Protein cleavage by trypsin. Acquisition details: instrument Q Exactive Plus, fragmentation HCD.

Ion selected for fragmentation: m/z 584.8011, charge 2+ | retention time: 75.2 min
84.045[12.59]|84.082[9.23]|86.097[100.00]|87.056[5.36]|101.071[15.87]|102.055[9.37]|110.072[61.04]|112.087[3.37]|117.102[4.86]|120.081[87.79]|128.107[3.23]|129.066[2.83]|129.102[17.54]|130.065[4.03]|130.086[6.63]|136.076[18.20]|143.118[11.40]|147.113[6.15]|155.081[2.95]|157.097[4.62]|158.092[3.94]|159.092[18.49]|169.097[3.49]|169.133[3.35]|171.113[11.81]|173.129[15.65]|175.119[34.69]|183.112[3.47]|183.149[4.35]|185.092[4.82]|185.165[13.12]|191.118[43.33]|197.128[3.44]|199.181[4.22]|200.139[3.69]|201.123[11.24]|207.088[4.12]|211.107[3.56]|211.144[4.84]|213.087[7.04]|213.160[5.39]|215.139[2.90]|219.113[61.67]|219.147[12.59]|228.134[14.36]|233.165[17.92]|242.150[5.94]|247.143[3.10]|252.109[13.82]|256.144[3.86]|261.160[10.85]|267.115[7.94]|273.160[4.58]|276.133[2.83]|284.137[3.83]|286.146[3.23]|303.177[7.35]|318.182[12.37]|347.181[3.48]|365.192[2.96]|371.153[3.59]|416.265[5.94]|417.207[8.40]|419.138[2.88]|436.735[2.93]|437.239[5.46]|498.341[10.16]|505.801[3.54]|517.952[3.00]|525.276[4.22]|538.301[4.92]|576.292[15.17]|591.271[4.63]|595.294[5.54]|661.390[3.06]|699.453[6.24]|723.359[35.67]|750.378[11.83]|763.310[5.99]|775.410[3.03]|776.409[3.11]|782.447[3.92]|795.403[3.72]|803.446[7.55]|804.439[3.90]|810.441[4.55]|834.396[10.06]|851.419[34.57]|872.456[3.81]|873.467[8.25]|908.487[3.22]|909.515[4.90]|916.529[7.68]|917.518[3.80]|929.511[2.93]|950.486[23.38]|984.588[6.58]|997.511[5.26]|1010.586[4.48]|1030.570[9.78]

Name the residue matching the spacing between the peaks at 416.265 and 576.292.
The spacing comes out at 160.027. That corresponds to cysteine (C) with carbamidomethylation, residue mass 160.031.

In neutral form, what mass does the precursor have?
Mass (neutral) 1167.588 Da, computed as (m/z − 1.00728) × 2.

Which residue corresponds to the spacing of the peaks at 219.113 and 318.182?
Gap 99.069: valine (V), residue mass 99.068.

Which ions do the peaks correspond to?
175.119 y1, 303.177 y2, 416.265 y3, 576.292 y4, 723.359 y5, 851.419 y6, 950.486 y7, 219.113 b2, 318.182 b3, 158.092 y1-NH3, 834.396 y6-NH3, 191.118 a2, 200.139 int. VQ-CO, 219.147 int. FV-CO, 228.134 int. VQ, 242.150 int. IQ, 247.143 int. FV, 276.133 int. QF, 84.045 immonium Q-NH3, 86.097 immonium L/I, 101.071 immonium Q, 112.087 immonium R-NH3, 120.081 immonium F

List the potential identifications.
1) AFVQFC(cam)IQR - almost certain

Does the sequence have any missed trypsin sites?
There are none.

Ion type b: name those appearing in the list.
b2 and b3.